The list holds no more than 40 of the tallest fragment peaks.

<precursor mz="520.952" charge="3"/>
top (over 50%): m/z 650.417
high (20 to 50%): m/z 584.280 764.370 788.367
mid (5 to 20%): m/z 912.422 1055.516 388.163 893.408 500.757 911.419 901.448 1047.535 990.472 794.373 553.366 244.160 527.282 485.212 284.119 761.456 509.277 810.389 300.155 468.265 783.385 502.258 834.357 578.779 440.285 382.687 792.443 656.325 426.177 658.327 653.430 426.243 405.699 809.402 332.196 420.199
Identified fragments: 440.285 -> y4, 553.366 -> y5 +L, 650.417 -> y6 +P, 388.163 -> b3 +SYH, 485.212 -> b4 +P, 584.280 -> b5 +V, 911.419 -> b8 +PTE, 761.456 -> y7-H2O, 764.370 -> b7-H2O, 382.687 -> b7-H2O(2+), 893.408 -> b8-H2O, 990.472 -> b9-H2O
Hits: {"SYHPVPTEPLPVPK": "good"}
Modified residues: none
Chemical formula: C74H113N17O20
Monoisotopic mass: 1559.8348 Da
Matched intensity: 52%
Bond coverage: 6 of 13
Species: Mus musculus
Neutral mass: 1559.834 Da

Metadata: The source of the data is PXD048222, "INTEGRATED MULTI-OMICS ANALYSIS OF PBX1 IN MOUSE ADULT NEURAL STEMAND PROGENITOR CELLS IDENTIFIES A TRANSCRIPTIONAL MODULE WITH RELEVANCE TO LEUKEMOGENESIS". The biological material was derived from Mus musculus. Enzyme used for proteolysis: trypsin. Which instrument? timsTOF Pro 2. Fragment m/z values are singly charged equivalents where a charge could be assigned, and as recorded otherwise.